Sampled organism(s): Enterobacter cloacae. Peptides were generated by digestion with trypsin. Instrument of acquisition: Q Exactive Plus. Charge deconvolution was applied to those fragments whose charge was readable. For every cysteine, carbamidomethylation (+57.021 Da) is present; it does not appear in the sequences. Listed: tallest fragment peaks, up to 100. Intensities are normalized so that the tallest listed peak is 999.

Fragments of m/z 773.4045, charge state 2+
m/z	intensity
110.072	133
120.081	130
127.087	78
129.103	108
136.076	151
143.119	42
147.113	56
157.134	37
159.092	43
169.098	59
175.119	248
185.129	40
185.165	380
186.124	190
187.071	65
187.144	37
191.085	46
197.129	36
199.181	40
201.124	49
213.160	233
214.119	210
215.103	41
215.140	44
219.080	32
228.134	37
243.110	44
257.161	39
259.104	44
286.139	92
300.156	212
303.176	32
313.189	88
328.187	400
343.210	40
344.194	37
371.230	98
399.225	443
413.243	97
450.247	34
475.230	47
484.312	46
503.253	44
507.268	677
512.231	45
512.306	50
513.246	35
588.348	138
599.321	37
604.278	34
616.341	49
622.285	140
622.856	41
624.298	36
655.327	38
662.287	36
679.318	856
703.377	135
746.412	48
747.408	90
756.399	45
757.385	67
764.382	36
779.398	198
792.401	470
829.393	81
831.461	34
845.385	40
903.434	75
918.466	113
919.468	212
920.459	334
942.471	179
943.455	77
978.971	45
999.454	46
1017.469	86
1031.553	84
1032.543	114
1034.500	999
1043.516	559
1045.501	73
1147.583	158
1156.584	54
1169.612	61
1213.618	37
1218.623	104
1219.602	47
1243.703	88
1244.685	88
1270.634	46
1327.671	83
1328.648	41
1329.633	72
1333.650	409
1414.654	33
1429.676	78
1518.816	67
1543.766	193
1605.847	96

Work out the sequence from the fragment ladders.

In neutral form, the 2+ precursor at m/z 773.4045 has a mass of 1544.794 Da.

y-ion ladder, read starting at the C-terminus, from H2O plus a proton (19.018):
y1 175.119: +156.101 = R
y2 303.176: +128.057 = Q
y3 450.247: +147.071 = F
y4 507.268: +57.021 = G
y6 679.318: +172.050 = a gap, perhaps D + G
y7 792.401: +113.083 = L/I
y8 920.459: +128.058 = Q
y9 1034.500: +114.041 = N
y10 1147.583: +113.083 = L/I
y11 1218.623: +71.040 = A
y12 1333.650: +115.027 = D
Between the last y ion and the whole peptide (MH+): 212.15 = a gap, perhaps L/I + V

Start at 1.007 (a proton) and follow the b series from the N-terminus:
b2 213.160: +212.153 = a gap, perhaps L/I + V
b3 328.187: +115.027 = D
b4 399.225: +71.038 = A
b5 512.306: +113.081 = L/I

From these steps alone: {212.153}DALNQL{172.050}GFQR. Leu and Ile weigh the same, so both are written L.

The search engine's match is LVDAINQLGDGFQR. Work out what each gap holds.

212.153: LV, 212.152 by calculation
172.050: GD, 172.048 by calculation
Calculated mass 1544.795 Da; observed 1544.794 Da.

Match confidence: 99%
Fragment matches: Imm-F 120.081; internal AI-CO 157.134; y1 175.119; internal AI 185.129; a2 185.165; internal DA 187.071; b2 213.160; internal VD 215.103; internal IN 228.134; internal NQ 243.110; internal VDA 286.139; internal DAI 300.156; y2 303.176; b3 328.187; a4 371.230; b4 399.225; y3 450.247; a5 484.312; y4 507.268; b5 512.306; y5-H2O 604.278; y6-NH3 662.287; y6 679.318; y7 792.401; y8-NH3 903.434; y8 920.459; y9-NH3 1017.469; y9 1034.500; y10 1147.583; y11 1218.623; y12 1333.650